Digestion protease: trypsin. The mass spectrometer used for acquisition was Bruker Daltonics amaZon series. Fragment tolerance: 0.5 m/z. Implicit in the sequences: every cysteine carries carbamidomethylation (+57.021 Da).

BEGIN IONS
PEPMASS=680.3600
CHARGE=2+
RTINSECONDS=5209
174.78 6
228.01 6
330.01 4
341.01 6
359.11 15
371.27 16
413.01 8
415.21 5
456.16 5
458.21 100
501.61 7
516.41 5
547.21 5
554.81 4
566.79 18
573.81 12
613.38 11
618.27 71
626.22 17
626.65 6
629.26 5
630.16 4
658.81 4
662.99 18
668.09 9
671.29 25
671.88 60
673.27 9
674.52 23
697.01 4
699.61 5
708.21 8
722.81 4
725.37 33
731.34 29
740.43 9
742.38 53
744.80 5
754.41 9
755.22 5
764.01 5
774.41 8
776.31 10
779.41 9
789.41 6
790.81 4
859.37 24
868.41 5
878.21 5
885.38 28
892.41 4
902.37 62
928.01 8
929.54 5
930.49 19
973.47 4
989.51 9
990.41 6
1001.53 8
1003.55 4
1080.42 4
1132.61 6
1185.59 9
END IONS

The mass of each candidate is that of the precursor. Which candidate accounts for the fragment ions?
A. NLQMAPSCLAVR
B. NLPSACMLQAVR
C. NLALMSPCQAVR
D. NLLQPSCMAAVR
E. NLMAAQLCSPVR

NLMAAQLCSPVR, candidate E.

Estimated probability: 99%
Ion assignments: 371.27 is y3, 458.21 is y4, 618.27 is y5, 731.34 is y6, 859.37 is y7, 930.49 is y8, 1001.53 is y9, 1132.61 is y10, 566.79 is y10++, 228.01 is b2, 359.11 is b3, 629.26 is b6, 742.38 is b7, 902.37 is b8, 989.51 is b9, 1185.59 is b11, 413.01 is b4-NH3, 725.37 is b7-NH3, 885.38 is b8-NH3, 671.29 is parent-H2O++, 990.41 is b9 isotope